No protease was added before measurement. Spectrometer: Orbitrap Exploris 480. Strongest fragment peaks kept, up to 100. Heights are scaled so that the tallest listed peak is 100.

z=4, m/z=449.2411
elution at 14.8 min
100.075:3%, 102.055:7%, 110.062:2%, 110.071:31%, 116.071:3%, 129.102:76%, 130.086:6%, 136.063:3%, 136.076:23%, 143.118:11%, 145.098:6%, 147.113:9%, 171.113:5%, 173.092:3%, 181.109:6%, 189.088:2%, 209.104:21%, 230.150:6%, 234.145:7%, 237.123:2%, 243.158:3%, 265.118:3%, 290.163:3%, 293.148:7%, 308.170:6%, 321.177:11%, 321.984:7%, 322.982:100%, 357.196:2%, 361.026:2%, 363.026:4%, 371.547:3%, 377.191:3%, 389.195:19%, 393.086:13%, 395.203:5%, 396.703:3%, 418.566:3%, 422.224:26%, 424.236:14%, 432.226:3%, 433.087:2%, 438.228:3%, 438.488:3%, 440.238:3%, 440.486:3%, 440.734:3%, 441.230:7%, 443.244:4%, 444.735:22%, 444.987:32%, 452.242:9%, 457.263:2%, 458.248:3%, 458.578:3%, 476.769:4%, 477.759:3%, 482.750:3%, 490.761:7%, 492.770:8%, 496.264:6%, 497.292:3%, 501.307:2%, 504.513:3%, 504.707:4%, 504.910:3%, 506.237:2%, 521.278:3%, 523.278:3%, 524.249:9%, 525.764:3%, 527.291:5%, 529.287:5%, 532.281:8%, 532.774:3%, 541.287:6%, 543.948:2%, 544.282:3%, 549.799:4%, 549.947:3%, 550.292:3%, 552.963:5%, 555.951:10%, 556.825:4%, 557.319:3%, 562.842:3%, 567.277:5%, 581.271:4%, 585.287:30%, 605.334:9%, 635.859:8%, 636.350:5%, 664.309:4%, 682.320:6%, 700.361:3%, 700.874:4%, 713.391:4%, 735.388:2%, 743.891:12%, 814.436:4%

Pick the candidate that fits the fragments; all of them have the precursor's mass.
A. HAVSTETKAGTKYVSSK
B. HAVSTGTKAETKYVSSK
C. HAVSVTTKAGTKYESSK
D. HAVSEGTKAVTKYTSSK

Candidate D. b and y ions matched: 12 for A, 12 for B, 15 for C and 31 for D.

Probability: 0.99
Identified fragments: 102.055: imm(E) | 110.071: imm(H) | 129.102: y1-H2O | 130.086: y1-NH3 | 136.076: imm(Y) | 143.118: internal AV-CO | 147.113: y1 | 171.113: internal AV | 181.109: a2 | 189.088: internal TS | 209.104: b2 | 230.150: internal TK | 234.145: y2 | 237.123: internal YT-CO | 265.118: internal YT | 290.163: b3-H2O | 293.148: y5(2+) | 308.170: b3 | 321.177: y3 | 357.196: y6(2+) | 371.547: y10(3+) | 377.191: b4-H2O | 395.203: b4 | 396.703: b8-H2O(2+) | 422.224: y4 | 424.236: y12(3+) | 432.226: b9-H2O(2+) | 441.230: b9(2+) | 444.735: precursor-H2O(4+) | 444.987: precursor-NH3(4+) | 458.248: b13(3+) | 458.578: b13(3+) isotope | 490.761: b10(2+) | 492.770: y9(2+) | 496.264: y14(3+) | 506.237: b5-H2O | 524.249: b5 | 529.287: y15(3+) | 532.281: b11-H2O(2+) | 532.774: b11-NH3(2+) | 541.287: b11(2+) | 549.947: b16(3+) | 552.963: y16(3+) | 556.825: y10(2+) | 567.277: y5-H2O | 581.271: b6 | 585.287: y5 | 605.334: b12(2+) | 635.859: y12(2+) | 664.309: b7-H2O | 682.320: b7 | 700.361: y13(2+) | 713.391: y6 | 735.388: y14-NH3(2+) | 743.891: y14(2+) | 814.436: y7